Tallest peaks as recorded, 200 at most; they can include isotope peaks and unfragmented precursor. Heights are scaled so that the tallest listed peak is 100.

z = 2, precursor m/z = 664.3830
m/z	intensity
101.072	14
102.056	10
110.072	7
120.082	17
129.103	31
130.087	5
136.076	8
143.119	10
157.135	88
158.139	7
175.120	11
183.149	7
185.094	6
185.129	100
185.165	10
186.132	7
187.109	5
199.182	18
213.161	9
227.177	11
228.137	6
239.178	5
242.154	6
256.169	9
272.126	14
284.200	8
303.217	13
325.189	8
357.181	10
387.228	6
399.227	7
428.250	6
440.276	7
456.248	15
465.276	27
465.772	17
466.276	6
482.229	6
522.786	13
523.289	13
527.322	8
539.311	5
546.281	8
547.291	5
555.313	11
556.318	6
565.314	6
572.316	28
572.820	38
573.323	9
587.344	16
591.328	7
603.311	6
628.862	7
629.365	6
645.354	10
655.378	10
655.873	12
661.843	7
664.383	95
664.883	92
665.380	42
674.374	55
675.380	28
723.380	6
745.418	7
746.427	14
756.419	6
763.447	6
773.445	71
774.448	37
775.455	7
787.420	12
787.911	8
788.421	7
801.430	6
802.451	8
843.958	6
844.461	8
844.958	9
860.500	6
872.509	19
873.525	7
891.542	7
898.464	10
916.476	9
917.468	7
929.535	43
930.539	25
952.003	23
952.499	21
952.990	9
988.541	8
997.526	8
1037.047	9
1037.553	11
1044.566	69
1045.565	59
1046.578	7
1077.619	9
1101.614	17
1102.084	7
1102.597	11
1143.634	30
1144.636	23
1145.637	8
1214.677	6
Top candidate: ALVDGVVSFHRK [99%]
Calculated mass: 1326.7408 Da
Precursor mass error: +8.0 ppm
Bonds covered: 11 of 11
Matched peaks:
- 303.217: y2
- 440.276: y3
- 587.344: y4
- 674.374: y5
- 773.445: y6
- 387.228: y6++
- 872.509: y7
- 929.535: y8
- 465.276: y8++
- 1044.566: y9
- 522.786: y9++
- 1143.634: y10
- 572.316: y10++
- 628.862: y11++
- 185.129: b2
- 284.200: b3
- 399.227: b4
- 456.248: b5
- 555.313: b6
- 591.328: b11++
- 129.103: y1-H2O
- 130.087: y1-NH3
- 756.419: y6-NH3
- 428.250: y7-NH3++
- 157.135: a2
- 527.322: a6
- 655.378: precursor-H2O++
- 655.873: precursor-NH3++
- 664.383: precursor++
- 185.165: int LV-CO
- 187.109: int VS
- 213.161: int LV
- 256.169: int GVV
- 272.126: int VDG
- 110.072: Imm-H
- 120.082: Imm-F
- 158.139: a2 isotope
- 186.132: b2 isotope
- 523.289: y9++ isotope
- 556.318: b6 isotope
- 572.820: y10++ isotope
- 573.323: y10++ 2nd isotope
- 629.365: y11++ isotope
- 664.883: precursor++ isotope
- 665.380: precursor++ 2nd isotope
- 675.380: y5 isotope
- 774.448: y6 isotope
- 775.455: y6 2nd isotope
- 930.539: y8 isotope
- 1045.565: y9 isotope
- 1144.636: y10 isotope
- 1145.637: y10 2nd isotope

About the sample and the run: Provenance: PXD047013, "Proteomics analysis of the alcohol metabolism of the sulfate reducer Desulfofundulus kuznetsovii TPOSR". Sample organism: Desulfofundulus sp. TPOSR. Proteolysis was carried out with trypsin. Mass spectrometer: Orbitrap Exploris 480. Fragmentation method: HCD.